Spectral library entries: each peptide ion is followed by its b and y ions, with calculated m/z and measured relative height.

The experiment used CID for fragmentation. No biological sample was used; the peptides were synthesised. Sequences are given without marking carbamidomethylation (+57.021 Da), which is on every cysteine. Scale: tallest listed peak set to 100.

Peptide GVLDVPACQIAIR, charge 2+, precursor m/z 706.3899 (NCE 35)
270.181 [2%] "b3"
288.203 [1%] "y2"
359.240 [3%] "y3"
385.208 [7%] "b4"
464.755 [5%] "y8 2+"
472.324 [2%] "y4"
484.277 [31%] "b5"
514.289 [5%] "y9 2+"
571.803 [3%] "y10 2+"
600.383 [3%] "y5"
628.345 [7%] "y11 2+"
652.366 [2%] "b7"
677.879 [4%] "y12 2+"
760.413 [2%] "y6"
812.397 [1%] "b8"
831.451 [2%] "y7"
928.503 [100%] "y8"
940.456 [1%] "b9"
1027.572 [5%] "y9"
1053.540 [4%] "b10"
1124.577 [2%] "b11"
1142.599 [5%] "y10"
1237.661 [6%] "b12"

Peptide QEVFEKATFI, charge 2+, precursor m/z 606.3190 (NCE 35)
258.108 [25%] "b2"
279.170 [75%] "y2"
357.177 [38%] "b3"
477.768 [25%] "y8 2+"
540.772 [50%] "b9 2+"
579.350 [88%] "y5"
633.288 [12%] "b5"
708.393 [75%] "y6"
855.461 [100%] "y7"
933.468 [25%] "b8"
954.529 [50%] "y8"

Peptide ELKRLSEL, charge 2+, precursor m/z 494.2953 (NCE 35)
373.232 [20%] "y6 2+"
428.748 [100%] "b7 2+"
429.774 [100%] "y7 2+"
617.362 [20%] "y5"

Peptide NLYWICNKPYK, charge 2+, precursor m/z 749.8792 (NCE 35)
228.134 [3%] "b2"
310.176 [2%] "y2"
391.198 [38%] "b3"
407.229 [24%] "y3"
461.744 [1%] "y7 2+"
535.324 [7%] "y4"
546.768 [2%] "b8 2+"
554.784 [11%] "y8 2+"
577.277 [18%] "b4"
636.316 [100%] "y9 2+"
649.367 [11%] "y5"
690.361 [10%] "b5"
692.858 [17%] "y10 2+"
809.397 [55%] "y6"
850.392 [4%] "b6"
922.482 [72%] "y7"
964.435 [2%] "b7"
1092.530 [8%] "b8"
1108.561 [85%] "y8"
1189.582 [1%] "b9"
1271.624 [38%] "y9"
1352.646 [6%] "b10"

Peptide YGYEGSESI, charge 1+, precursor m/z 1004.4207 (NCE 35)
384.155 [11%] "b3"
435.209 [2%] "y4"
492.230 [13%] "y5"
513.198 [44%] "b4"
570.219 [21%] "b5"
621.273 [52%] "y6"
657.251 [21%] "b6"
784.336 [46%] "y7"
786.294 [100%] "b7"
841.357 [5%] "y8"
873.326 [84%] "b8"

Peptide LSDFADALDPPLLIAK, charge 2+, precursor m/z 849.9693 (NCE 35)
316.150 [2%] "b3"
331.234 [3%] "y3"
444.318 [6%] "y4"
463.219 [1%] "b4"
490.313 [2%] "y9 2+"
534.256 [7%] "b5"
557.402 [2%] "y5"
583.345 [2%] "y11 2+"
618.864 [2%] "y12 2+"
649.283 [8%] "b6"
654.455 [2%] "y6"
692.398 [6%] "y13 2+"
720.320 [20%] "b7"
749.911 [4%] "y14 2+"
751.508 [100%] "y7"
793.427 [9%] "y15 2+"
833.404 [48%] "b8"
866.535 [46%] "y8"
948.431 [51%] "b9"
979.619 [30%] "y9"
1045.484 [2%] "b10"
1050.656 [11%] "y10"
1142.536 [12%] "b11"
1165.683 [13%] "y11"
1236.720 [6%] "y12"
1255.620 [5%] "b12"
1368.705 [6%] "b13"
1383.788 [2%] "y13"
1481.789 [8%] "b14"
1552.826 [4%] "b15"

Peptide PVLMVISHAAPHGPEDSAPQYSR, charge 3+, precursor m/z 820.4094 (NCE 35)
310.213 [14%] "b3"
425.214 [3%] "y3"
439.252 [2%] "b8 2+"
441.253 [16%] "b4"
474.770 [1%] "b9 2+"
510.289 [3%] "b10 2+"
526.736 [2%] "y9 2+"
540.321 [20%] "b5"
553.273 [2%] "y4"
558.815 [3%] "b11 2+"
575.262 [5%] "y10 2+"
603.773 [11%] "y11 2+"
627.345 [20%] "b12 2+"
650.326 [29%] "y5"
653.405 [11%] "b6"
655.856 [24%] "b13 2+"
672.302 [34%] "y12 2+"
704.382 [4%] "b14 2+"
721.363 [100%] "y6"
740.438 [9%] "b7"
756.347 [41%] "y14 2+"
768.903 [8%] "b15 2+"
791.866 [23%] "y15 2+"
808.395 [41%] "y7"
826.417 [2%] "b16 2+"
860.395 [39%] "y16 2+"
877.496 [8%] "b8"
903.911 [77%] "y17 2+"
905.451 [23%] "b18 2+"
923.422 [14%] "y8"
948.534 [23%] "b9"
953.978 [2%] "b19 2+"
960.453 [88%] "y18 2+"
1009.988 [84%] "y19 2+"
1018.007 [6%] "b20 2+"
1019.571 [76%] "b10"
1052.464 [5%] "y9"
1075.508 [65%] "y20 2+"
1099.539 [4%] "b21 2+"
1116.623 [5%] "b11"
1132.050 [66%] "y21 2+"
1143.055 [2%] "b22 2+"
1149.517 [27%] "y10"
1181.584 [5%] "y22 2+"
1206.539 [46%] "y11"
1253.682 [14%] "b12"
1310.704 [3%] "b13"
1343.597 [3%] "y12"
1440.650 [17%] "y13"
1511.687 [4%] "y14"

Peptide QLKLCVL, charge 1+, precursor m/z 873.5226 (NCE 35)
370.245 [5%] "b3"
391.201 [1%] "y3"
483.329 [23%] "b4"
504.285 [10%] "y4"
632.380 [38%] "y5"
643.360 [22%] "b5"
742.428 [100%] "b6"
745.464 [4%] "y6"